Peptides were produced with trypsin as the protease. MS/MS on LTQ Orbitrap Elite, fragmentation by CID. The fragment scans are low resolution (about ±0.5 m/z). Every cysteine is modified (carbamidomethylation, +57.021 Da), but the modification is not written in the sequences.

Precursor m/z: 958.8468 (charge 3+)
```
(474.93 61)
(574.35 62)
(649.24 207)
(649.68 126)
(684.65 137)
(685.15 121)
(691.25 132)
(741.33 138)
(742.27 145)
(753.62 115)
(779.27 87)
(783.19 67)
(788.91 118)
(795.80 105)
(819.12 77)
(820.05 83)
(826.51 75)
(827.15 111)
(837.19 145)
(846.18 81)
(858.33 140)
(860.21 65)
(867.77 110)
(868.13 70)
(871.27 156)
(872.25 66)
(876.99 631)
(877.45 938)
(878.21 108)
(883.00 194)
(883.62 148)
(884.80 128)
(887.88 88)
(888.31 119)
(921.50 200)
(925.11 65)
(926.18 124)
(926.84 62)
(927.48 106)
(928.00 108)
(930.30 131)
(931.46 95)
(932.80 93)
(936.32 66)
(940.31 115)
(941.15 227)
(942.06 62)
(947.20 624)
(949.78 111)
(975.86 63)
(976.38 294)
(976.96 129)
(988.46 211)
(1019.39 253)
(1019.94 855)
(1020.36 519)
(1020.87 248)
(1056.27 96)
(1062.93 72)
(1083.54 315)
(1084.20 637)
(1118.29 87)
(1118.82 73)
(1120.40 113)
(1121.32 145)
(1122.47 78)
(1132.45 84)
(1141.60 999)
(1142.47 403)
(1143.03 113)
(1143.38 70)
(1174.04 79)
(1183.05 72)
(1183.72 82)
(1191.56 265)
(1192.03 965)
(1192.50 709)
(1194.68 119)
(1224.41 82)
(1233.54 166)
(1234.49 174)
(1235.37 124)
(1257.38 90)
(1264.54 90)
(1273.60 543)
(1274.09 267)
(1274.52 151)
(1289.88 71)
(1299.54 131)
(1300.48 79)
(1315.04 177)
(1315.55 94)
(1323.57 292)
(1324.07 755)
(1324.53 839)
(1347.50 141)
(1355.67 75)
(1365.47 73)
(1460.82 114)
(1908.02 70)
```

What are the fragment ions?
mz,ion
1141.60,y_10
649.68,y_11²⁺ +R
685.15,y_12²⁺ +A
741.33,y_13²⁺ +L
826.51,y_15²⁺ +GL
976.38,y_18²⁺ +ALD
1019.94,y_19²⁺ +S
1083.54,y_21²⁺ +GA
1192.03,y_23²⁺ +TD
1273.60,y_24²⁺ +Y
1324.07,y_25²⁺ +T
883.00,y_25³⁺
837.19,b_8
867.77,b_17²⁺
691.25,b_6-H2O
1355.67,b_26-H2O²⁺
1142.47,y_10 13C

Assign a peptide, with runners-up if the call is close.
  VETYTDGASALDGLLARPPQLAIFDIK (0.99)

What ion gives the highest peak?
m/z 1141.60 is identified as y_10, representing the last 10 residues (PPQLAIFDIK), charge 1+.

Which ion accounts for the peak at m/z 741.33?
m/z 741.33 is due to y_13²⁺, that is, the last 13 residues (LARPPQLAIFDIK), charge 2+.

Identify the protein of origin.
Transcriptional regulatory protein ChvI (A4U53_21465, A0A179BST8, Rhizobium leguminosarum), residues 34 to 60 (not unique: other genes encoding it, 13).

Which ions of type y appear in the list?
y10, y11, y12, y13, y15, y18, y19, y21, y23, y24 and y25.